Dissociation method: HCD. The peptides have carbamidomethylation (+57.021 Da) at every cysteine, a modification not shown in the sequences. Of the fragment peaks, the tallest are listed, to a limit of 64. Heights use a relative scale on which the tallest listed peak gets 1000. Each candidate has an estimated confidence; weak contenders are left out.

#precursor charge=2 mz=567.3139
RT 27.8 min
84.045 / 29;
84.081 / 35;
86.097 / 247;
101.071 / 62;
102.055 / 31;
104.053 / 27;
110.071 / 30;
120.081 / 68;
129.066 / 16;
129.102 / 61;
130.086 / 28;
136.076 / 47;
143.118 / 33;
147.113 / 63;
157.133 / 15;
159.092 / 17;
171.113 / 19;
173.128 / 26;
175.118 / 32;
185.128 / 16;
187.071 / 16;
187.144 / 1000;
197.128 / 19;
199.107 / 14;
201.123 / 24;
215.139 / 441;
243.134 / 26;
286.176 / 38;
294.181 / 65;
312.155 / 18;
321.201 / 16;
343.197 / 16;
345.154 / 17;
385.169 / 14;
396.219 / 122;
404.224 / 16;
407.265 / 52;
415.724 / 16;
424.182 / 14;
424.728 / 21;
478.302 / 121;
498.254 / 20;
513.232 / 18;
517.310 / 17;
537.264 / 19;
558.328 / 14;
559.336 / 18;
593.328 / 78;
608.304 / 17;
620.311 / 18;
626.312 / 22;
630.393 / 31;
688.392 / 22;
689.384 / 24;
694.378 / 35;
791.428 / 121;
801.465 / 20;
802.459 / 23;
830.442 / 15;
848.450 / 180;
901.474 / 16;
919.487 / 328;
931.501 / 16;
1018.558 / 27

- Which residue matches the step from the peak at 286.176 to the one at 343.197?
  The residue matching the gap of 57.021 is glycine (G), residue mass 57.021.

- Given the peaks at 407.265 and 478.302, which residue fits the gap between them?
  The difference is 71.037, which corresponds to alanine (A), residue mass 71.037.

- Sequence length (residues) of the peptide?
  A total of 11 residues.

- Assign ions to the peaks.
  147.113 (y1); 294.181 (y2); 407.265 (y3); 478.302 (y4); 593.328 (y5); 694.378 (y6); 791.428 (y7); 396.219 (y7²⁺); 848.450 (y8); 424.728 (y8²⁺); 919.487 (y9); 215.139 (b2); 286.176 (b3); 343.197 (b4); 129.102 (y1-H2O); 130.086 (y1-NH3); 830.442 (y8-H2O); 415.724 (y8-H2O²⁺); 901.474 (y9-H2O); 197.128 (b2-H2O); 187.144 (a2); 101.071 (int. AG-CO); 129.066 (int. AG); 157.133 (int. LA-CO); 171.113 (int. PT-CO); 185.128 (int. LA); 187.071 (int. N(deam)A); 199.107 (int. PT); 385.169 (int. PTN(deam)A); 498.254 (int. PTN(deam)AI); 84.081 (imm(K-NH3)); 86.097 (imm(L/I)); 120.081 (imm(F))

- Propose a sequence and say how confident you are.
  TLAGPTN(deam)AIFK
Confidence in the match: 0.99

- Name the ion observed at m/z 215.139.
  The signal at m/z 215.139 is annotated b2: the first 2 residues (TL), charge 1+.

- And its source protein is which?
  Poly(rC)-binding protein 2 (PCBP2, Q15366), residues 60 to 70.

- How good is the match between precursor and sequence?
  The error is +0.4 ppm, given a calculated m/z of 567.3137.